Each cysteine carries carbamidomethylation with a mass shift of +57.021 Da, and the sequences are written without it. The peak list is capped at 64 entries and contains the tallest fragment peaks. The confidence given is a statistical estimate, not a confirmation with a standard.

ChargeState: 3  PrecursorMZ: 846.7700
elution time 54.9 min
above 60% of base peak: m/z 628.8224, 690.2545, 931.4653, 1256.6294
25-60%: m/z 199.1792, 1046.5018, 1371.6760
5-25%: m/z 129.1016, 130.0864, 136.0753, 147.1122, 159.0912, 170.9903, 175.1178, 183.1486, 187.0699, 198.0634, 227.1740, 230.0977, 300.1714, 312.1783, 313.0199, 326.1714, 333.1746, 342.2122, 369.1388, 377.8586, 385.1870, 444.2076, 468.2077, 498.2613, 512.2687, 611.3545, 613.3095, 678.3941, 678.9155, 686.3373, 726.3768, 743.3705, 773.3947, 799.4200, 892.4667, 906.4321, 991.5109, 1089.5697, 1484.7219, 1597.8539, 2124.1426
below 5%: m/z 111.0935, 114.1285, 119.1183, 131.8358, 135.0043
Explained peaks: y1 at 175.1178; y2 at 312.1783; y6 at 773.3947; y8 at 931.4653; y9 at 1046.5018; y11 at 1256.6294; y11++ at 628.8224; y12 at 1371.6760; y12++ at 686.3373; y13 at 1484.7219; y14 at 1597.8539; y14++ at 799.4200; y15++ at 892.4667; y17++ at 991.5109; b2 at 227.1740; a2 at 199.1792; int(WI) at 300.1714; int(IDP) at 326.1714; int(PTW) at 385.1870; int(LTDN) at 444.2076; int(PTWII) at 611.3545; int(PTWIID) at 726.3768; immonium W at 159.0912
Possible identities:
1. ILTDNPTWIIDPIDGTTNFVHR [0.99]
Modified residues: none | Chemical formula: C115H176N30O35 | Organism: Homo sapiens | Precursor neutral mass: 2537.288 Da | Order not shown by the fragments: T3-N5, P6-T7, P12-I13, G15-T16, T17-V20

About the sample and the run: Species: Homo sapiens. Method used for fragmentation: HCD.